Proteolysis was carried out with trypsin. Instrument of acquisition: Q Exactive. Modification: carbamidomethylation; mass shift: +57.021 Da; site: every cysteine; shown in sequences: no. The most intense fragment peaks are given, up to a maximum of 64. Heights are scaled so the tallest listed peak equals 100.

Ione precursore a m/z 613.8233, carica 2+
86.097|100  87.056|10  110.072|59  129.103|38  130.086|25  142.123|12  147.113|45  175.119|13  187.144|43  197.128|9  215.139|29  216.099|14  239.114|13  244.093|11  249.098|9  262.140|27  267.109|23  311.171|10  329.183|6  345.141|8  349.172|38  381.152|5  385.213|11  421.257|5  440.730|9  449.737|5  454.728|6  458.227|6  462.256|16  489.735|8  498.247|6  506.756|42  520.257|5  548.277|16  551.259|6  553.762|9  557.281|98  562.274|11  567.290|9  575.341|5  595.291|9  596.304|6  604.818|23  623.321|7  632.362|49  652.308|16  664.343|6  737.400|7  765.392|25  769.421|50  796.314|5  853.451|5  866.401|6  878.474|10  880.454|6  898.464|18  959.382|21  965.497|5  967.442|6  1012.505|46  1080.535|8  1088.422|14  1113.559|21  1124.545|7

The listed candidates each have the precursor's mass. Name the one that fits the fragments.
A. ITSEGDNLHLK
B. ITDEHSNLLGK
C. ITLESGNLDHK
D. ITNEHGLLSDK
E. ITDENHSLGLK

Option D, ITNEHGLLSDK.

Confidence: confident
Peak annotations: 147.11 -> y1; 262.14 -> y2; 349.17 -> y3; 462.26 -> y4; 575.34 -> y5; 632.36 -> y6; 769.42 -> y7; 385.21 -> y7++; 898.46 -> y8; 449.74 -> y8++; 1012.51 -> y9; 506.76 -> y9++; 1113.56 -> y10; 557.28 -> y10++; 215.14 -> b2; 329.18 -> b3; 458.23 -> b4; 652.31 -> b6; 765.39 -> b7; 878.47 -> b8; 1080.54 -> b10; 129.10 -> y1-H2O; 130.09 -> y1-NH3; 880.45 -> y8-H2O; 440.73 -> y8-H2O++; 498.25 -> y9-NH3++; 548.28 -> y10-H2O++; 197.13 -> b2-H2O; 311.17 -> b3-H2O; 187.14 -> a2; 737.40 -> a7; 604.82 -> precursor-H2O++; 216.10 -> int TN; 239.11 -> int EH-CO; 244.09 -> int NE; 249.10 -> int EH-H2O; 267.11 -> int EH; 345.14 -> int TNE; 381.15 -> int NEH; 421.26 -> int HGLL; 86.10 -> imm. L/I; 87.06 -> imm. N; 110.07 -> imm. H